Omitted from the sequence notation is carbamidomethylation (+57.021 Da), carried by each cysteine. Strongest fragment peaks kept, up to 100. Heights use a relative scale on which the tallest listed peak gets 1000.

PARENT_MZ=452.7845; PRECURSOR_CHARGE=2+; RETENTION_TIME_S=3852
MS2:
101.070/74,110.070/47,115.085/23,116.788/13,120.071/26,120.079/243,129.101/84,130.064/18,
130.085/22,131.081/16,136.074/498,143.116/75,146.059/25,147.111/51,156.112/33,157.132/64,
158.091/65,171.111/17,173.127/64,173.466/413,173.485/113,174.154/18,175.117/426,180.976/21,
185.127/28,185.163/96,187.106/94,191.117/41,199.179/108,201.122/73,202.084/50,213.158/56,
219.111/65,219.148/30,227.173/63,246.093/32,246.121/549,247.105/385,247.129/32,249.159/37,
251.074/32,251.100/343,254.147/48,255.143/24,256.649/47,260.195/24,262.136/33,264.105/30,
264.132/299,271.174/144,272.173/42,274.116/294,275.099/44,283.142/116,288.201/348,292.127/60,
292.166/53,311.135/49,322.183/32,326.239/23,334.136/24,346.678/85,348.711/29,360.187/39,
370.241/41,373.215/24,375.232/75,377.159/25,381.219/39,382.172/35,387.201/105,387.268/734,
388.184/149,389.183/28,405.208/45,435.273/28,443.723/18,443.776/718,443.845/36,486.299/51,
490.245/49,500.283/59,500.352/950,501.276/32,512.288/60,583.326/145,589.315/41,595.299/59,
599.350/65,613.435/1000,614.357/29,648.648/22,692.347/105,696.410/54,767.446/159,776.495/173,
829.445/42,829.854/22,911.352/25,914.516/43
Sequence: QYLLVLR, probability 99%
Mods: none; Calculated monoisotopic mass: 903.5542 Da; Share of listed intensity explained: 57%; Backbone bonds with an ion: 6 of 6; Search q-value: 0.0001; From protein: Collagen alpha-6(VI) chain (H4Q32_017381, A0ABQ8LZM1); Precursor neutral mass: 903.554 Da; Stretches of unproven order: none
Peak annotations:
101.070 → a(1)
136.074 → immonium Y
158.091 → y(1)-NH3
175.117 → y(1)
185.163 → int(LV-CO)
199.179 → int(LL-CO)
213.158 → int(LV)
227.173 → int(LL)
264.132 → a(2)
271.174 → y(2)-NH3
274.116 → b(2)-H2O
275.099 → b(2)-NH3
288.201 → y(2)
292.127 → b(2)
326.239 → int(LLV)
370.241 → y(3)-NH3
387.201 → b(3)-H2O
387.268 → y(3)
388.184 → b(3)-NH3
405.208 → b(3)
443.776 → precursor-H2O^2
500.283 → b(4)-H2O
500.352 → y(4)
599.350 → b(5)-H2O
613.435 → y(5)
776.495 → y(6)

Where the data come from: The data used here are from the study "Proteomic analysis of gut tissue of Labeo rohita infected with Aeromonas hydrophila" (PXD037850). The sample under study is from Labeo rohita. Proteomic comparison of intestine tissue of Labeo rohita (rohu) infected with Aeromonas hydrophila versus PBS-injected controls, sampled 48 hours after challenge. Label-free discovery proteomics on four pooled samples per group, with targeted SRM validation. Conditions of this sample: material: intestine tissue; treatment: vehicle (PBS injection); time: 48 hours post infection. enzyme=trypsin. For these measurements the instrument was Orbitrap Fusion and fragmentation was done by HCD.